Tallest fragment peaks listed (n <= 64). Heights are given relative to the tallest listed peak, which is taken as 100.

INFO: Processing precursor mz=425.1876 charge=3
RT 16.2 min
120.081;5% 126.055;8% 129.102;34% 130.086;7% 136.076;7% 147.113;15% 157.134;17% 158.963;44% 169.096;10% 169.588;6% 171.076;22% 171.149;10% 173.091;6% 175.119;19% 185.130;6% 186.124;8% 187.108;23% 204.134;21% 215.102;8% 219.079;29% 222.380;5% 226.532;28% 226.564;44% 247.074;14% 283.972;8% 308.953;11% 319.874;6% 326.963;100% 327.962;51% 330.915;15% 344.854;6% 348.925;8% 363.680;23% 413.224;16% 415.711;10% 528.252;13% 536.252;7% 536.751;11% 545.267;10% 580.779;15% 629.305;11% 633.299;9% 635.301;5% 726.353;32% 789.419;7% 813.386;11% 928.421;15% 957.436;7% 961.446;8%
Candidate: VDMDSPTDTHR (99%)
Modified residues: none
Monoisotopic mass: 1272.5405 Da
Error: +0.4 ppm
Matched intensity: 21%
Source protein: Uncharacterized protein (FOMPIDRAFT_124342, S8F960)
Position in protein: 620-630
Ion assignments:
y1	175.119
a2	187.108
b2	215.102
y6^2	363.680
y3	413.224
y4	528.252
y5	629.305
y6	726.353
y7	813.386
y8	928.421

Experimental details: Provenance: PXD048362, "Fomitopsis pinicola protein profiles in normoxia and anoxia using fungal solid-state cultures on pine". The sample under study is from Fomitopsis pinicola. The digest was prepared with trypsin. MS used: Orbitrap Exploris 480.